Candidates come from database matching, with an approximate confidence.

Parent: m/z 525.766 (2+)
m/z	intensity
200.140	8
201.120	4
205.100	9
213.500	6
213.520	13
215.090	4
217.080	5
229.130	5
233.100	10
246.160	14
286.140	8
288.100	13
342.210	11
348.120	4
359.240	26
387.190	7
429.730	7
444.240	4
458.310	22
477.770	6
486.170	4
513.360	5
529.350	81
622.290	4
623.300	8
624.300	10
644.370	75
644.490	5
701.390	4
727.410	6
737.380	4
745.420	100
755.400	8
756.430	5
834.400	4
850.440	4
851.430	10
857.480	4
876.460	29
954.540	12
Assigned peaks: {"745.420": "y7", "529.350": "y5", "644.370": "y6", "876.460": "y8", "359.240": "y3", "458.310": "y4", "246.160": "y2", "288.100": "b3-H2O", "342.210": "y3-NH3", "286.140": "int. DAV", "429.730": "y8-H2O(2+)", "387.190": "int. TDAV", "727.410": "y7-H2O", "217.080": "int. TD", "229.130": "y2-NH3", "348.120": "int. MTD"}
Best candidate: SSMTDAVLAR
Est. probability: 99%
Monoisotopic mass: 1049.5175 Da
Explained intensity: 73%
Bonds covered: 7 of 9
Precursor neutral mass: 1049.517 Da
Peptide ends: one end was not made by the enzyme
Order taken from the database: A9-R10

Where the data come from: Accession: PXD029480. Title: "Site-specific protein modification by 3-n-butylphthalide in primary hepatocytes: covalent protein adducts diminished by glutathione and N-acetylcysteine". organism=Rattus norvegicus. For digestion, trypsin was used. The instrument used was Q Exactive HF-X.